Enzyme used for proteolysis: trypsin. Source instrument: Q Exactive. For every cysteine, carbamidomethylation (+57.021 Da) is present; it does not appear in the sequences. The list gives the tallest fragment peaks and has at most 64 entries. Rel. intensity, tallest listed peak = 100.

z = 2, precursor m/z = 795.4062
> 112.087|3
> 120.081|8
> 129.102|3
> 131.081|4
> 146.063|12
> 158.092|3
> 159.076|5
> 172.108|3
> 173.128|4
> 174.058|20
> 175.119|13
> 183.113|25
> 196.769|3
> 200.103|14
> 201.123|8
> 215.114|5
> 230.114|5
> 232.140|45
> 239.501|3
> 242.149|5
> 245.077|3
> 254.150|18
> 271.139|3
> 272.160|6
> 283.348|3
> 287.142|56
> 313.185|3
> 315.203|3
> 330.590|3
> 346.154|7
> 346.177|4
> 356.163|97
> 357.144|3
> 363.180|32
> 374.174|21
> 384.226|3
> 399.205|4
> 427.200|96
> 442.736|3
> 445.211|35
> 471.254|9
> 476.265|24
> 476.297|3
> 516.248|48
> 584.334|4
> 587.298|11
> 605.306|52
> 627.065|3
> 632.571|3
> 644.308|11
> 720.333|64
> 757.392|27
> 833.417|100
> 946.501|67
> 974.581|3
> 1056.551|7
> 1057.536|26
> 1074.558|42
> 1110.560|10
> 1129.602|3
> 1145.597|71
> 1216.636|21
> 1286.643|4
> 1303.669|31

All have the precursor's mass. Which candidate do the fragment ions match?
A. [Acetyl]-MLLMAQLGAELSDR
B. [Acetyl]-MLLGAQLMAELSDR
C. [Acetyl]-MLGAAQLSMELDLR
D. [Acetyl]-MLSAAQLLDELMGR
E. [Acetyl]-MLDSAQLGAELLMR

D, peptide [Acetyl]-MLSAAQLLDELMGR.

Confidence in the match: 99%
Peaks accounted for:
112.087: immonium R-NH3
131.081: internal SA-CO
146.063: a1
158.092: y1-NH3
159.076: internal SA
172.108: internal AQ-CO
173.128: internal LS-CO
174.058: b1
175.119: y1
183.113: internal LS-H2O
200.103: internal AQ
201.123: internal LS
215.114: y2-NH3
230.114: internal SAA
232.140: y2
242.149: internal QL
245.077: internal DE
254.150: internal LSA-H2O
271.139: internal AAQ
272.160: internal LSA
287.142: b2
313.185: internal AQL
346.154: y3-NH3
346.177: a3
356.163: b3-H2O
363.180: y3
374.174: b3
384.226: internal AAQL
427.200: b4-H2O
445.211: b4
476.265: y4
516.248: b5
587.298: y5-H2O
605.306: y5
644.308: b6
720.333: y6
757.392: b7
833.417: y7
946.501: y8
1056.551: y9-H2O
1057.536: y9-NH3
1074.558: y9
1145.597: y10
1216.636: y11
1286.643: y12-NH3
1303.669: y12